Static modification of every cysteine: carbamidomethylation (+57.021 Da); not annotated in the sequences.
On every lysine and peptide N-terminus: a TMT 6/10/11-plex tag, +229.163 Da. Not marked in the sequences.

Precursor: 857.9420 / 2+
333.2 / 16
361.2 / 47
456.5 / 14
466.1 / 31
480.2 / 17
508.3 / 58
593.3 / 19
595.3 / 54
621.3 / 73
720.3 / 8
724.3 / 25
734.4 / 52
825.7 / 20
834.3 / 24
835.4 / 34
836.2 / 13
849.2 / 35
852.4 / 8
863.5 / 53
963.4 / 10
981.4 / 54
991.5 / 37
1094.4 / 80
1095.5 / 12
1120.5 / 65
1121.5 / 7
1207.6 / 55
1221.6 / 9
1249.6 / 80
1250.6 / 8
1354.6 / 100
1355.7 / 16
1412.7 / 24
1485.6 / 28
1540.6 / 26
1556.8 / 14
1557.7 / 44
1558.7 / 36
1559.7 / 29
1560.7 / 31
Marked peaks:
| m/z | ion |
|---|---|
| 466.1 | y3 |
| 595.3 | y4 |
| 724.3 | y5 |
| 852.4 | y6 |
| 981.4 | y7 |
| 1094.4 | y8 |
| 1207.6 | y9 |
| 1354.6 | y10 |
| 361.2 | b1 |
| 508.3 | b2 |
| 621.3 | b3 |
| 734.4 | b4 |
| 863.5 | b5 |
| 991.5 | b6 |
| 1120.5 | b7 |
| 1249.6 | b8 |
| 1412.7 | b9 |
| 1540.6 | b10 |
| 834.3 | y6-18 |
| 963.4 | y7-18 |
| 333.2 | a1 |
| 480.2 | a2 |
| 593.3 | a3 |
| 1221.6 | a8 |
| 849.2 | parent-18^2 |
| 1095.5 | y8 13C |
| 1121.5 | b7 13C |
| 1250.6 | b8 13C |
| 1355.7 | y10 13C |
Peptide: MFILEQEEYQR
Match confidence: almost certain, 99%
Elemental formula: C74[13C]4H120N17[15N]O23S
Theoretical neutral mass: 1713.8599 Da
Share of listed intensity explained: 80%
Neutral mass: 1713.869 Da
Stretches of unproven order: none

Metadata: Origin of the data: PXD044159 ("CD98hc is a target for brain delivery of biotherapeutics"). The specimen is from Homo sapiens. Proteins were proteolysed with trypsin. Recorded with CID fragmentation (instrument: Orbitrap Fusion). MS2 resolution: low (0.5 m/z tolerance).